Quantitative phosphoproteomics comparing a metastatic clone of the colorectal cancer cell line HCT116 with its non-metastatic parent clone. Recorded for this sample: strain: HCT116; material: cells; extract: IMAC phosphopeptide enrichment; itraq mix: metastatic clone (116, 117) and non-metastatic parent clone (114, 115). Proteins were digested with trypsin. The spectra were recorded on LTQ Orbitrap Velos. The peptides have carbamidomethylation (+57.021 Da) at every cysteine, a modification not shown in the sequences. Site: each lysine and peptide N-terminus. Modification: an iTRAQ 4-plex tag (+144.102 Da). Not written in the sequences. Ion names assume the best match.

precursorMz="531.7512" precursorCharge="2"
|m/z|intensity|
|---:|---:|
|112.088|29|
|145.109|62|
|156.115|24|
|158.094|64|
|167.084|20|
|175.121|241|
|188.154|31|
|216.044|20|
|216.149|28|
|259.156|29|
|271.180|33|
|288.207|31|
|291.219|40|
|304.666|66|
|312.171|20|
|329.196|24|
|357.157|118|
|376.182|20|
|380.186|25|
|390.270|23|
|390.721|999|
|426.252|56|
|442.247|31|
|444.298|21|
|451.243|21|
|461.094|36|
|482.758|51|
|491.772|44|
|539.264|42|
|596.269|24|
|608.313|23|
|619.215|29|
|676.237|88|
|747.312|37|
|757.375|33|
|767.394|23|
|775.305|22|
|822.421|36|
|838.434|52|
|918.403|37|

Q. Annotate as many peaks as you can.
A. 175.121 y1, 676.237 b4, 158.094 y1-NH3, 145.109 intact tag, 747.312 a5, 461.094 internal CY(ph)G, 271.180 y2-NH3, 188.154 a1, 288.207 y2, 112.088 imm R-NH3, 619.215 b3, 216.149 b1, 775.305 b5, 444.298 y4, 376.182 b2, 216.044 imm Y(ph)

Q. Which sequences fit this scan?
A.
* ACY(ph)GVLR (prob. 0.99)

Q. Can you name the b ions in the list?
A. b1, b2, b3, b4 and b5.

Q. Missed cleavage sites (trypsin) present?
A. Missed cleavages: none.

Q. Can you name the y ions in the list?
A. y1, y2 and y4.

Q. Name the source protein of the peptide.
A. Small ribosomal subunit protein uS3 (RPS3, P23396), residues 118 to 124.